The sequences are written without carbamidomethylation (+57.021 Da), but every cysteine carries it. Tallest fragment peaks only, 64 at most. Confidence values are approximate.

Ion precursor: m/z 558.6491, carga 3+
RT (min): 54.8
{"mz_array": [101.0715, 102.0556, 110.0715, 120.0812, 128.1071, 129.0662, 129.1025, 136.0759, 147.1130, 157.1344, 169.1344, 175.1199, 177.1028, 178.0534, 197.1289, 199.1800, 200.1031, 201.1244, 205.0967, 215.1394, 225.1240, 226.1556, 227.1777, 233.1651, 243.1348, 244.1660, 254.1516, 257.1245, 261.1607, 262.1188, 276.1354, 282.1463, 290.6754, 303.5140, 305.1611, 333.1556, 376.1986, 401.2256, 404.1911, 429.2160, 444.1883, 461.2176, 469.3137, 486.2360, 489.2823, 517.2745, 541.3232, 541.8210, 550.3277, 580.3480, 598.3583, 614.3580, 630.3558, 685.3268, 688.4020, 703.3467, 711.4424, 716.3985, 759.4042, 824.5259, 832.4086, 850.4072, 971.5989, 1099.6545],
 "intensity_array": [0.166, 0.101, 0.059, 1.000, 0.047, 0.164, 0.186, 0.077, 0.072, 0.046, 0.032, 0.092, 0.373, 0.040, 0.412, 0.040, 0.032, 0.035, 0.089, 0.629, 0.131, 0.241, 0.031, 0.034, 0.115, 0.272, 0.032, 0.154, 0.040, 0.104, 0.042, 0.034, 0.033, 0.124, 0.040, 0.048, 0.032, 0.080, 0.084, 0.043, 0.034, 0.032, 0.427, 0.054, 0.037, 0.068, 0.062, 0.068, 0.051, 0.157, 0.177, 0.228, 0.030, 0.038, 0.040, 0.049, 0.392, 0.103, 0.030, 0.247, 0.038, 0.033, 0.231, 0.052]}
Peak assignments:
imm Q	101.0715
a1	102.0556
imm F	120.0812
internal GA	129.0662
y1-18	129.1025
y1	147.1130
internal GF-28	177.1028
internal LI-28	199.1800
internal AQ	200.1031
internal GF	205.0967
a2	215.1394
b2-18	225.1240
y2-18	226.1556
internal LI	227.1777
internal FL-28	233.1651
b2	243.1348
y2	244.1660
internal GAQ	257.1245
internal FL	261.1607
internal GFG	262.1188
internal QF	276.1354
b3-18	282.1463
y5-18(2+)	290.6754
internal GFGA	333.1556
internal FGAQ	404.1911
b4-18	429.2160
y4	469.3137
b5-18	486.2360
y9-18(2+)	541.3232
y9-17(2+)	541.8210
y9(2+)	550.3277
y5-18	580.3480
y5	598.3583
y11(2+)	614.3580
b7-18	685.3268
b7	703.3467
y6	711.4424
y13(2+)	716.3985
y7	824.5259
b8-18	832.4086
b8	850.4072
y8	971.5989
y9	1099.6545
Match: EIGFGAQFLIEPKPK
Est. probability: 99%
Chemical formula: C80H124N18O21
Error: +4.0 ppm
Explained intensity: 82%
Bond coverage: 10 of 14
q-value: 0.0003

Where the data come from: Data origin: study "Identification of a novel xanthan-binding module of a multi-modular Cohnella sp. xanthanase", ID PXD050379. The specimen is from Cohnella sp. Conditions of this sample: strain: 56 VKM B-36720; genome: JAZDQE000000000; material: culture supernatant (secretome); extract: in-gel tryptic digest. The sample was digested using trypsin. These are HCD spectra acquired on Q Exactive HF.